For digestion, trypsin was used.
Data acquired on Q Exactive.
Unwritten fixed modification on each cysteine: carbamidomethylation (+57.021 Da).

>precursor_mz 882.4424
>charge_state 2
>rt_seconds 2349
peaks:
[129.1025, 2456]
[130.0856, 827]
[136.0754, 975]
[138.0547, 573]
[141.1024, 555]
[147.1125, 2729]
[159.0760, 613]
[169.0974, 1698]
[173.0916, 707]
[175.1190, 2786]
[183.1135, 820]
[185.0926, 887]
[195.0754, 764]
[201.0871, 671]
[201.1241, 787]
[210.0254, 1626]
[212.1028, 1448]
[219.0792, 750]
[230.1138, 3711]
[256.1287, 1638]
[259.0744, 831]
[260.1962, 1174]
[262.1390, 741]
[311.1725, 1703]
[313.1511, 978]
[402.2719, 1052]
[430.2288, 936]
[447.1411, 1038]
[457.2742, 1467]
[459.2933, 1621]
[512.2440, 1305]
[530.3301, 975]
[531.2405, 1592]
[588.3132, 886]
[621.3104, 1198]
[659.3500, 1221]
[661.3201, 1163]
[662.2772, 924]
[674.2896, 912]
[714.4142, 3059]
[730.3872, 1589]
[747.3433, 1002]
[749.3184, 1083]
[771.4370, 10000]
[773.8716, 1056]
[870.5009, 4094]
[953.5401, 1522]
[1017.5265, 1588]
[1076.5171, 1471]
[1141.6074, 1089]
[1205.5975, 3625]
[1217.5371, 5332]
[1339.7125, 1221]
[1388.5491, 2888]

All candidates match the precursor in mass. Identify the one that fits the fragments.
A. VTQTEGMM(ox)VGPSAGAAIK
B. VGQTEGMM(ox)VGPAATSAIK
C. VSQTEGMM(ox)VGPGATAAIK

It is A, VTQTEGMM(ox)VGPSAGAAIK. Number of matched b and y ions: 13 for A, 2 for B and 3 for C.

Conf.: probable, 95%
Explained peaks:
771.4370: y9+
870.5009: y10+
230.1138: int TQ
1205.5975: y13+
714.4142: y8+
147.1125: y1+
129.1025: y1-H2O+
311.1725: b3-H2O+
256.1287: int PSA
459.2933: y5+
1017.5265: y11+
953.5401: y11-CH4SO+
212.1028: int TQ-H2O
260.1962: y2+
1141.6074: y13-CH4SO+
773.8716: y16-NH3++
402.2719: y4+
747.3433: b7+
313.1511: int GPSA
530.3301: y6+
430.2288: b4+
185.0926: int PS
130.0856: y1-NH3+
183.1135: b2-H2O+
201.1241: b2+
159.0760: int SA